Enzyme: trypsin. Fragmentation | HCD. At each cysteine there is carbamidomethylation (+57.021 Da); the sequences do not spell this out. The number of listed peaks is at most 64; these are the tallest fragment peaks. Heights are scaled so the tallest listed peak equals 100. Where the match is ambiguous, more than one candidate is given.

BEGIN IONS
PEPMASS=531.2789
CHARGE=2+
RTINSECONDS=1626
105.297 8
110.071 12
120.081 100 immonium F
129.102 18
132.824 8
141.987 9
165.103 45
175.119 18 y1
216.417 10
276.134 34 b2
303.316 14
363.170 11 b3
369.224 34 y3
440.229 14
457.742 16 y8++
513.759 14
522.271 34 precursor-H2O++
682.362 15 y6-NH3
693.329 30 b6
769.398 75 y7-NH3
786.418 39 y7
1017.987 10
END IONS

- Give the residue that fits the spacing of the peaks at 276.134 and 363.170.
  Spacing 87.036 -> serine (S), residue mass 87.032.

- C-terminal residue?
  R, that is, arginine.

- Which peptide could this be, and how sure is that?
  FQSSSRPPR
Probability correct: 99%

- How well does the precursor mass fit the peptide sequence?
  That is an error of +1.7 ppm, since the calculated m/z is 531.2780.

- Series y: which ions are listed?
  y1, y3, y7 and y8.